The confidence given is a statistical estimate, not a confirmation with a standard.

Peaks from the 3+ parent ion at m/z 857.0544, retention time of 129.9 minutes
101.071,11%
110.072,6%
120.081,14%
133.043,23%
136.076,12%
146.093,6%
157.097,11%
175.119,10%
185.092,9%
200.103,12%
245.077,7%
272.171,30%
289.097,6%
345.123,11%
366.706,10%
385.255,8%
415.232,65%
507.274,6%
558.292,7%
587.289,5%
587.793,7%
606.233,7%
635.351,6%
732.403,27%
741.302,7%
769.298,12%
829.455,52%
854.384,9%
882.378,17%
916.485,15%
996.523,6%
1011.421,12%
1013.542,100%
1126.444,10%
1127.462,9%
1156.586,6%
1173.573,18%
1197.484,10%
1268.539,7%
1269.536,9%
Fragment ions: y9 at 1013.54, y7++ at 415.23, y7 at 829.46, y2 at 272.17, y6 at 732.40, C(cam) immonium at 133.04, y10 at 1173.57, b7 at 882.38, y8 at 916.49, F immonium at 120.08, b6 at 769.30, b8 at 1011.42, Y immonium at 136.08, int(AQ) at 200.10, int(C[+57.0215]PS) at 345.12, Q immonium at 101.07, int(PS-CO) at 157.10, y6++ at 366.71, y1 at 175.12, b9 at 1126.44, b10 at 1197.48, int(PS) at 185.09, a7 at 854.38, y3 at 385.26, int(PPSYI) at 558.29, int(ED) at 245.08, b5 at 606.23, a6 at 741.30, y10++ 13C at 587.79, H immonium at 110.07, y9++ at 507.27, y5 at 635.35, int(QC[+57.0215]) at 289.10, y10++ at 587.29
Call: GIFC[+47.9847]HYLEDAAQC[+57.0215]PSPPSYIPR (85%)
Modifications: trioxidation on C4 and carbamidomethylation on C13; Theoretical neutral mass: 2568.1413 Da; Error: +0.0 ppm; Explained intensity: 93%; Bond coverage: 15 of 21; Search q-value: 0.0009; Protein: UDP-glucuronosyltransferase 1A7 (Ugt1a7, Q6ZQM8); Residues: 172-193; Organism: Mus musculus; Residues the ladder does not order: G1-H5, A11-Q12, S18-Y19

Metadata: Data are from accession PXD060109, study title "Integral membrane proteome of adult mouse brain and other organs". Sample source (organism): Mus musculus. Experimental condition: genotype: wild type; material: kidney; extract: integral membrane fraction (carbonate-extracted); time: adult. Proteolytic enzyme: trypsin.